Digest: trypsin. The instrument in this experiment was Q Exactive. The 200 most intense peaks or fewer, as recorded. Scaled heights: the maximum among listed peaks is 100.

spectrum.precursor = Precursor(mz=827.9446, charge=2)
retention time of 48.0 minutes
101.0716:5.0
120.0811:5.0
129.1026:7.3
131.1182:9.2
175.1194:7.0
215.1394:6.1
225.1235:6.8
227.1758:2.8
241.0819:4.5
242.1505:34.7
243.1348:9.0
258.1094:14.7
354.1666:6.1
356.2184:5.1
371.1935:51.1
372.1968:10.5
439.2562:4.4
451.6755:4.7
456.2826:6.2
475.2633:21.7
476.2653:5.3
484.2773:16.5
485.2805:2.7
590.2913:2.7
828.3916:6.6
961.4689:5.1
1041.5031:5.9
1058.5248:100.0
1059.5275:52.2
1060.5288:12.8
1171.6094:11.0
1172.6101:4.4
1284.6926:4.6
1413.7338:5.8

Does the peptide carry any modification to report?
No, there is none to report.

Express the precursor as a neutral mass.
1653.875 Da, obtained as 2 × (m/z − 1.00728).

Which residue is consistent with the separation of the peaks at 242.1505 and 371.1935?
For a gap of 129.0430, the match is glutamate (E), with residue mass 129.0426.

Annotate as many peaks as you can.
175.1194 = y1 +R; 475.2633 = y4 +AQT; 590.2913 = y5 +D; 961.4689 = y9; 1058.5248 = y10 +P; 1171.6094 = y11 +L; 1284.6926 = y12 +L; 1413.7338 = y13 +E; 242.1505 = b2 +IQ; 371.1935 = b3 +E; 484.2773 = b4 +L; 1041.5031 = y10-17; 225.1235 = b2-17; 354.1666 = b3-17; 456.2826 = a4; 215.1394 = int EL-28; 227.1758 = int LL; 243.1348 = int EL; 258.1094 = int QE; 356.2184 = int ELL; 101.0716 = imm(Q); 372.1968 = b3+i; 476.2653 = y4+i; 485.2805 = b4+i; 1059.5275 = y10+i; 1060.5288 = y10+2i; 1172.6101 = y11+i

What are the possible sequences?
IQELLPGNSIDAQTR [99%]

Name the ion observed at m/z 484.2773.
At m/z 484.2773 the ion is b4, which denotes the first 4 residues (IQEL), charge 1+.

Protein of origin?
Serpin B8 (SERPINB9, A0A9L0RGU0), residues 150 to 164.